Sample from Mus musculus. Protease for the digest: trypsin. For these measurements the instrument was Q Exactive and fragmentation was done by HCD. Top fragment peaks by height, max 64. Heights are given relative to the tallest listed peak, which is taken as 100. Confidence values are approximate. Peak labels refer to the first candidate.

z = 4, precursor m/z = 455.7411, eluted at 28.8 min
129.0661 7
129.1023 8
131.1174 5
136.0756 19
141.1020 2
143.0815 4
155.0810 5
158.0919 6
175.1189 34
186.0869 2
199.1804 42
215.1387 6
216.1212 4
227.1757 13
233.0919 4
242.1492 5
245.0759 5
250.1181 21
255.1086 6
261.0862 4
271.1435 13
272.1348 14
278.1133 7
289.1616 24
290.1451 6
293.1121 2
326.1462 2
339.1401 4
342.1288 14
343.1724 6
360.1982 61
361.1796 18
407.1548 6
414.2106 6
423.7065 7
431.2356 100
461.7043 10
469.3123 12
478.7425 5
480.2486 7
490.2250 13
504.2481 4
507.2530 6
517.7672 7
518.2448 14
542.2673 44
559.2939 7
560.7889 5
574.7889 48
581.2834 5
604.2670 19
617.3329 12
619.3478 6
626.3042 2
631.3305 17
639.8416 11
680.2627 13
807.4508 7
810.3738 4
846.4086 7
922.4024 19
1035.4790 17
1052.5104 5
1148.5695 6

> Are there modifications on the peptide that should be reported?
Yes. Present: a diglycine remnant of ubiquitin on K3.

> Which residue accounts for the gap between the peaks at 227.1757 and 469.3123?
The residue mass of lysine (K) with a diglycine remnant of ubiquitin is 242.1379, which matches the gap of 242.1366.

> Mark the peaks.
431.2356,y4
360.1982,y3
574.7889,b9(2+)
542.2673,y5-17
199.1804,a2
175.1189,y1
289.1616,y2
631.3305,b10(2+)
272.1348,y2-17
342.1288,internal-PED
227.1757,b2
469.3123,b3
807.4508,b6
559.2939,y5
1148.5695,b9
414.2106,y4-17
507.2530,y9(2+)
343.1724,y3-17
158.0919,y1-17
245.0759,internal-ED
242.1492,internal-LQ
216.1212,y4(2+)
339.1401,internal-SNH
143.0815,internal-AA
186.0869,internal-AN

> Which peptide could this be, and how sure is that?
LLK[GG]SNHPEDLQAANR
Estimated confidence: very high, 99%
Alternatives: n/a